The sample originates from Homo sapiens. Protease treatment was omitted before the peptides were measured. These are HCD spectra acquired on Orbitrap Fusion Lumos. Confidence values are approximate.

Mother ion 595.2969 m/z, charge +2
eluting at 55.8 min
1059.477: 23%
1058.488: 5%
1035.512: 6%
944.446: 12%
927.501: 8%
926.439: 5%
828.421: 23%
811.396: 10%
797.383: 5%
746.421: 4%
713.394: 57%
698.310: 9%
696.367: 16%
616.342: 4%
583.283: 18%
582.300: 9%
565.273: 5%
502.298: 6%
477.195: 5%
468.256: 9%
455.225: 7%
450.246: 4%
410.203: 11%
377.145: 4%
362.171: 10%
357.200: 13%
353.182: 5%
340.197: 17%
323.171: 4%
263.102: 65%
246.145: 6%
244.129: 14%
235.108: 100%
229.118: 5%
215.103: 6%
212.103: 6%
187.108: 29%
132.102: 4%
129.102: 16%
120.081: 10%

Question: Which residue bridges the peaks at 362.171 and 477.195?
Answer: The gap equals 115.024 and corresponds to aspartate (D), which has a residue mass of 115.027.

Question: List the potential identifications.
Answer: DFVDPNKQNL
Match probability: 99%

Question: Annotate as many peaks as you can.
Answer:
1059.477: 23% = n/a
1058.488: 5% = b9
1035.512: 6% = n/a
944.446: 12% = b8
927.501: 8% = n/a
926.439: 5% = b8-H2O
828.421: 23% = y7
811.396: 10% = y7-NH3
797.383: 5% = n/a
746.421: 4% = n/a
713.394: 57% = y6
698.310: 9% = n/a
696.367: 16% = y6-NH3
616.342: 4% = y5
583.283: 18% = n/a
582.300: 9% = int. PNKQN
565.273: 5% = n/a
502.298: 6% = y4
477.195: 5% = b4
468.256: 9% = int. PNKQ
455.225: 7% = int. DPNK
450.246: 4% = n/a
410.203: 11% = n/a
377.145: 4% = n/a
362.171: 10% = b3
357.200: 13% = y6++
353.182: 5% = n/a
340.197: 17% = int. PNK
323.171: 4% = n/a
263.102: 65% = b2
246.145: 6% = y2
244.129: 14% = n/a
235.108: 100% = a2
229.118: 5% = y2-NH3
215.103: 6% = int. VD
212.103: 6% = int. PN
187.108: 29% = int. VD-CO
132.102: 4% = y1
129.102: 16% = n/a
120.081: 10% = imm. F

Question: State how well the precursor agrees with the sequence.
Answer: +1.5 ppm, based on a calculated m/z of 595.2960.

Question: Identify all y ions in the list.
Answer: y1, y2, y4, y5, y6 and y7.

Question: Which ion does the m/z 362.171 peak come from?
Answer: At m/z 362.171: b3, corresponding to the first 3 residues (DFV), charge 1+.